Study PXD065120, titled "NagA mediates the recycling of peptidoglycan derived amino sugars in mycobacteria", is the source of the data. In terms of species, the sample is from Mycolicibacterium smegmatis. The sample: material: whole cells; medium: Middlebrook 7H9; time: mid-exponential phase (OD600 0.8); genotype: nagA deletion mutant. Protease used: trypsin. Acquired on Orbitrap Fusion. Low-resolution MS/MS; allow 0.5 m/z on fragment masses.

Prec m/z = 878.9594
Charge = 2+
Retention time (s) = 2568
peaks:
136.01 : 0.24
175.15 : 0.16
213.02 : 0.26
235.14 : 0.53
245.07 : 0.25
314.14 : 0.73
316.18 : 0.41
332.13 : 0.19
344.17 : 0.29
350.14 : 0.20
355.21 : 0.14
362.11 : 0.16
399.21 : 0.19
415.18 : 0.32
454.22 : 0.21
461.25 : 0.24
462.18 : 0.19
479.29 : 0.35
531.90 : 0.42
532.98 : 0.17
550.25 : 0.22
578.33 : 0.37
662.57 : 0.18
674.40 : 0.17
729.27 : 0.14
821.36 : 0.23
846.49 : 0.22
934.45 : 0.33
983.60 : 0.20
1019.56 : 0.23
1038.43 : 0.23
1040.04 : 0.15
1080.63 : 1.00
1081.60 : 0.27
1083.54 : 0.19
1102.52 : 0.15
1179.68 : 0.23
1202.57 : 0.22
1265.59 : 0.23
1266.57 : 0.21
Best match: VYSEVVPHTAGVEEIK, strong
Precursor error: -0.0 ppm
Backbone bonds with an ion: 7 of 15
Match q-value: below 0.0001
Species: Mycolicibacterium smegmatis
Measured neutral mass: 1755.904 Da
Residues whose order the peaks leave open: V1-S3, T9-A10, G11-K16
Peak assignments: [(136.01, "Y immonium"), (235.14, "a_2"), (245.07, "b_2-H2O"), (332.13, "b_3-H2O"), (350.14, "b_3"), (461.25, "b_4-H2O"), (479.29, "b_4"), (531.90, "y_10-H2O^2+"), (550.25, "a_5"), (578.33, "b_5"), (674.40, "y_6"), (846.49, "y_8"), (983.60, "y_9"), (1080.63, "y_10"), (1081.60, "y_10 iso1"), (1083.54, "b_10"), (1179.68, "y_11")]